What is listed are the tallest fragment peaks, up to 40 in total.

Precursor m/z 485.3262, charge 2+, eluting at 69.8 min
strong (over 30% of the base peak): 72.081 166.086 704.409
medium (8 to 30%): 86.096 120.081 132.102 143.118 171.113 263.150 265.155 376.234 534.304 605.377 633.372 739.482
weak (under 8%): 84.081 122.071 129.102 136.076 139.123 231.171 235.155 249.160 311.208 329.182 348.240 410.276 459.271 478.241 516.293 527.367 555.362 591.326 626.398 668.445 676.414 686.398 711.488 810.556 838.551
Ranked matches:
* KKVAQLAVI - 0.40
* TIRAIIAVL - 0.35
More than one sequence is compatible with the scan.
Peak labels for the leading candidate: y1+ at 132.10, y2+ at 231.17, b5+ at 555.36, b6+ at 668.45, b7+ at 739.48, b8+ at 838.55, b4-NH3+ at 410.28, a5+ at 527.37, a7+ at 711.49, a8+ at 810.56, int(VA-CO) at 143.12, int(VA) at 171.11, immonium V at 72.08, immonium K-NH3 at 84.08, immonium L/I at 86.10

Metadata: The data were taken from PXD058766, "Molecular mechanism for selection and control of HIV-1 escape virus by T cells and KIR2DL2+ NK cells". The study's record names Homo sapiens and Human immunodeficiency virus 1. Sample details: strain: CD4.221-C*12:02; material: B lymphoblastoid cells; treatment: HIV-1 NL4-3 PolV472A infection; genotype: virus Pol V472A mutant; time: 3 days post infection; extract: HLA class I peptides (W6/32 immunoprecipitation); fraction: even fraction pool. No protease was added before measurement. The mass spectrometer was Q Exactive HF.